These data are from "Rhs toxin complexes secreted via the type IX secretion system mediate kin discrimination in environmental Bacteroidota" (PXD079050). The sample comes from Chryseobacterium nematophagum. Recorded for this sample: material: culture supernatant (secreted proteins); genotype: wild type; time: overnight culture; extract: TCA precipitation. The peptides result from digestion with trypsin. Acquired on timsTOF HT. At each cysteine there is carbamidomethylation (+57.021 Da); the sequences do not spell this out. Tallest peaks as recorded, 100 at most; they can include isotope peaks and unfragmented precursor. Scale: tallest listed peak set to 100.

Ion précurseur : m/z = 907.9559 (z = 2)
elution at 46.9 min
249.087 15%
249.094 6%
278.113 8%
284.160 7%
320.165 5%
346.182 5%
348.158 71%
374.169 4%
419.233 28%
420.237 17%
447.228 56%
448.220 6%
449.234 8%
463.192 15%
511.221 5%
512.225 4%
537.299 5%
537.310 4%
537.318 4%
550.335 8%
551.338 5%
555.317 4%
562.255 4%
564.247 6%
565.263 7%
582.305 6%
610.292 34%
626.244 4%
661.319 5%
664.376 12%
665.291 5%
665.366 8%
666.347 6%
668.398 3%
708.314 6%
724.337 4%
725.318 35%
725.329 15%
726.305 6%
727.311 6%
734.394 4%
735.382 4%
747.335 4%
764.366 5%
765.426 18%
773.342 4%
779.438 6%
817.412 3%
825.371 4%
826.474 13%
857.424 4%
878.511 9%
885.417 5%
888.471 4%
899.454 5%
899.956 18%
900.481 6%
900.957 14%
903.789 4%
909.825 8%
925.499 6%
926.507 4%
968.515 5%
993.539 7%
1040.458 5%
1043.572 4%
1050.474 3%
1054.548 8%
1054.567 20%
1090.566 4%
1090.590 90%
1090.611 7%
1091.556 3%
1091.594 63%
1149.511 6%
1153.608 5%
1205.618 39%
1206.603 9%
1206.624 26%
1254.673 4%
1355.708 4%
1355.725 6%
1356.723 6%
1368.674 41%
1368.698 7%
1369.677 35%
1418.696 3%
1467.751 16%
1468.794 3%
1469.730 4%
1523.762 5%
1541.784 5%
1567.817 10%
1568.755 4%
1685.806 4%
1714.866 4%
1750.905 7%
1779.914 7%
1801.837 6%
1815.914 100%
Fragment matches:
y_4: 550.335
y_5 +N: 664.376
y_6 +T: 765.426
y_7 +I: 878.511
y_8 +D: 993.539
y_9 +P: 1090.590
y_10 +N(deam): 1205.618
y_11 +Y: 1368.674
y_12 +V: 1467.751
y_14^2 +M(ox)V: 857.424
b_2 +TM(ox): 249.087
b_3 +V: 348.158
b_4 +V: 447.228
b_5 +Y: 610.292
b_6 +N(deam): 725.318
b_9 +PDI: 1050.474
b_3-CH4SO: 284.160
b_6-CH4SO: 661.319
a_3: 320.165
a_4: 419.233
NY internal: 278.113
M(ox)VV internal: 346.182
a_4+i: 420.237
y_4+i: 551.338
y_9+i: 1091.594
y_10+i: 1206.624
y_11+i: 1369.677
Match: TM(ox)VVYN(deam)PDITNYIVR - 0.99
Chemical formula: C81H127N19O26S; Error: +2.9 ppm; Share of listed intensity explained: 55%; Backbone bonds with an ion: 11 of 14; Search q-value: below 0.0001; Measured neutral mass: 1813.897 Da; Residues whose order the peaks leave open: Y12-R15